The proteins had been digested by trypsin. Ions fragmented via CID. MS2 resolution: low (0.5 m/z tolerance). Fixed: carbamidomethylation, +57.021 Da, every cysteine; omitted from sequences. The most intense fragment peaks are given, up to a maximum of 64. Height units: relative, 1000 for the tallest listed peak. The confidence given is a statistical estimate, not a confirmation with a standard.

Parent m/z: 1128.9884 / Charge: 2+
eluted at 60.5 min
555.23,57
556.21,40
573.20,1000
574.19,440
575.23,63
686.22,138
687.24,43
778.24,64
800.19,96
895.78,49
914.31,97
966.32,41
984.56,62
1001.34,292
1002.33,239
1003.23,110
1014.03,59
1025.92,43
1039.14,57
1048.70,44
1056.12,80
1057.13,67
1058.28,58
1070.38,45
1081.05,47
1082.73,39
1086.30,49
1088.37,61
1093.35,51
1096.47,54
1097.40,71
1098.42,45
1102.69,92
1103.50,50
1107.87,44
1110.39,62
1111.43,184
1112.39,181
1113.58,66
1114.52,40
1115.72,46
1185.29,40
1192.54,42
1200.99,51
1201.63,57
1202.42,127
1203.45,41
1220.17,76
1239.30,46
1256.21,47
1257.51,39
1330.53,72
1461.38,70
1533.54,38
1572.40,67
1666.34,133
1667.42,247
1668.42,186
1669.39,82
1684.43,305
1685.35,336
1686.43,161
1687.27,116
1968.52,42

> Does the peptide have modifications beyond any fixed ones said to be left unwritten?
No.

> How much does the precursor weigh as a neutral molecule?
(m/z − 1.00728) × 2 = 2255.962 Da.

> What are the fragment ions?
{"y5": 573.20, "y6": 686.22, "y7": 800.19, "y8": 914.31, "y9": 1001.34, "y12": 1330.53, "b8": 1056.12, "b10": 1256.21, "b14": 1684.43, "y5-H2O": 555.23, "y10-H2O": 1096.47, "y10-NH3": 1097.40, "b6-H2O": 778.24, "b8-NH3": 1039.14, "b10-NH3": 1239.30, "b14-NH3": 1667.42, "y5 M+1": 574.19, "y6 M+1": 687.24, "b8 M+1": 1057.13, "y10-NH3 M+1": 1098.42, "b14-NH3 M+1": 1668.42, "b14 M+1": 1685.35}

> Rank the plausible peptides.
ECQCFAMESISNNIPSVDR
Estimated probability: 0.99

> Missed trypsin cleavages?
Missed cleavages: none.

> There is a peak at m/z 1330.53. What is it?
m/z: 1330.53 | Ion: y12 | Description: the last 12 residues (ESISNNIPSVDR), charge 1+